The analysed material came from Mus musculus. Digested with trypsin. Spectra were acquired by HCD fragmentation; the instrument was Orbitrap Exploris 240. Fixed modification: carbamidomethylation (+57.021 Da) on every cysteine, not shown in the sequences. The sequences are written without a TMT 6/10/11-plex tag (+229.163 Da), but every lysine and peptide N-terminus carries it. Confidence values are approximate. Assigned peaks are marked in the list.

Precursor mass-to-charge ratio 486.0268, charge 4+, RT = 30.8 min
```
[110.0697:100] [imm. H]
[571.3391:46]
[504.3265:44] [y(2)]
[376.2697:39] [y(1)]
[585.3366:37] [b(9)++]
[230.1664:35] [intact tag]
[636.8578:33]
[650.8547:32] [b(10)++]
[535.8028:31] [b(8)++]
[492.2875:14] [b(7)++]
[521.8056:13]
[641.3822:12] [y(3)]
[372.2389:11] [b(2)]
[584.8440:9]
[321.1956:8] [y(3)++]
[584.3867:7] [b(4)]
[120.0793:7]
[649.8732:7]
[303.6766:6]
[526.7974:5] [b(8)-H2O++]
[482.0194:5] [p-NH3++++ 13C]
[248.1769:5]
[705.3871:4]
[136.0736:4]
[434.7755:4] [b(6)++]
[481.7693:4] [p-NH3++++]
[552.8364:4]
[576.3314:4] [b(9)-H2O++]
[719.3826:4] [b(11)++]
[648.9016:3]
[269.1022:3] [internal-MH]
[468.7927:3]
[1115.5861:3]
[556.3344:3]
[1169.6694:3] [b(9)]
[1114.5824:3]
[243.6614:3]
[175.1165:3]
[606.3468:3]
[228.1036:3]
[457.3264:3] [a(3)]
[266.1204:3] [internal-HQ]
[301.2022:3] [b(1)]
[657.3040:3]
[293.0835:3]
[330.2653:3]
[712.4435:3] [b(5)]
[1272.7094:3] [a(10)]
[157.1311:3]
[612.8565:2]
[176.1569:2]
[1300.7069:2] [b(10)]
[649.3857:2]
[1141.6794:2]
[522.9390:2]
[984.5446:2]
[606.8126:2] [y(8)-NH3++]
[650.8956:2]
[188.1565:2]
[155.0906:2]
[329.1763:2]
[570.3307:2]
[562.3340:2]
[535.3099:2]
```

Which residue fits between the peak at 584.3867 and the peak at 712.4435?
The match is glutamine (Q): gap 128.0568, residue mass 128.0586.

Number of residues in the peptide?
13 amino acid residues.

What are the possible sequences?
AALVQRDSVMHQK - high